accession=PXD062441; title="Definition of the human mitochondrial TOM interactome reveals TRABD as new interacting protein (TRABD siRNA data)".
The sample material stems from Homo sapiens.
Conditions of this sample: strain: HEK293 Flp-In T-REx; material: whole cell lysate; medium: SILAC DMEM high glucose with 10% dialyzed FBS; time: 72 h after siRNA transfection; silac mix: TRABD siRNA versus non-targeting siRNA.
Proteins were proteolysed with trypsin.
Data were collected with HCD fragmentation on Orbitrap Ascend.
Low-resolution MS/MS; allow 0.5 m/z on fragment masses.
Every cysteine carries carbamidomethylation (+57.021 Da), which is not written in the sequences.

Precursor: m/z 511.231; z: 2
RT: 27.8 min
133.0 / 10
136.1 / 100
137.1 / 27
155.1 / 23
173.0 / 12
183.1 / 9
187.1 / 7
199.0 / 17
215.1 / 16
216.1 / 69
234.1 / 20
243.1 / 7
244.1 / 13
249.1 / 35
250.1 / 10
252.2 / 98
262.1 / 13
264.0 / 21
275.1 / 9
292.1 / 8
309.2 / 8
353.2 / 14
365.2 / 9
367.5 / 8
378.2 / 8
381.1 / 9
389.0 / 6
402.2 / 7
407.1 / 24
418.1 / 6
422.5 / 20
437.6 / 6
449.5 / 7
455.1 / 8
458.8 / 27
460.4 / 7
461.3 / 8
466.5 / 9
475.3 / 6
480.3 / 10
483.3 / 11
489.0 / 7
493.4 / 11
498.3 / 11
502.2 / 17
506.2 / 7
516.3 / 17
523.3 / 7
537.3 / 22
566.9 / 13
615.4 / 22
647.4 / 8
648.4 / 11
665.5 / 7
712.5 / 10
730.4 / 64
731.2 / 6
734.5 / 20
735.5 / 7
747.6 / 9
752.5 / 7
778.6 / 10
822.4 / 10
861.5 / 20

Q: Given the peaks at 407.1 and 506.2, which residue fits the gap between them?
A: Gap 99.1: valine (V), residue mass 99.1.

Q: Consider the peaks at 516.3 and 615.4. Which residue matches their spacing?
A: Subtraction gives 99.1, which matches the residue mass of valine (V) (99.1).

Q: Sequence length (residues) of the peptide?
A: Peptide length = 8 residues.

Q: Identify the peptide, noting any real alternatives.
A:
#1 CMDVYTPK(+8.01) (0.99)

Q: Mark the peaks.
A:
a1 133.0
Y immonium 136.1
y1 155.1
y2-H2O 234.1
y2 252.2
b2 292.1
y3 353.2
b3-H2O 389.0
b3 407.1
y4-H2O 498.3
precursor-H2O++ 502.2
b4 506.2
y4 516.3
y5 615.4
y6 730.4
y6 isotope 731.2
y7 861.5

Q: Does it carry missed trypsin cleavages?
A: None present.

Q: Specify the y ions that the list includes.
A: y1, y2, y3, y4, y5, y6 and y7.

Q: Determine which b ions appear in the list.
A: b2, b3 and b4.